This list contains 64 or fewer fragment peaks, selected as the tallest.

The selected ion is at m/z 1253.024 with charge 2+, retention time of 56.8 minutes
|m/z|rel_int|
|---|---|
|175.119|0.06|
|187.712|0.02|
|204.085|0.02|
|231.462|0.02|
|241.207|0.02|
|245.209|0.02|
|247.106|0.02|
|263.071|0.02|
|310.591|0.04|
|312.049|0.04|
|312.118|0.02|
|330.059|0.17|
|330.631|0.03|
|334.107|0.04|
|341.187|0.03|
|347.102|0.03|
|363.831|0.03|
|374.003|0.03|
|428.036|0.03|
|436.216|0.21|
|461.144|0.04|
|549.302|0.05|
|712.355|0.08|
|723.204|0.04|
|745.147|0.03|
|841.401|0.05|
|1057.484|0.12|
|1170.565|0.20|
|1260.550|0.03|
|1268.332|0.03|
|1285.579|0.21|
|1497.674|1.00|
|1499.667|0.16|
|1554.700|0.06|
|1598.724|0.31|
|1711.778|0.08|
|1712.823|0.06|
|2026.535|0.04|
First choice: DNC[Carbamidomethyl]ADM[Oxidation]ALTPDDISEEYISSSR (confidence 0.99)
Calculated monoisotopic mass: 2504.0319 Da | Backbone bonds with an ion: 13 of 21 | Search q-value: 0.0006 | Observed mass: 2504.033 Da
Annotated peaks: {"y1": 175.119, "internal DM[Oxidation]": 263.071, "internal ADM[Oxidation]": 334.107, "internal C[Carbamidomethyl]AD": 347.102, "y4": 436.216, "b4": 461.144, "y5": 549.302, "y6": 712.355, "b6": 723.204, "y7": 841.401, "y9": 1057.484, "y10": 1170.565, "y11": 1285.579, "y13": 1497.674, "y14": 1598.724, "y15": 1711.778}

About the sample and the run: Cleavage enzyme: trypsin.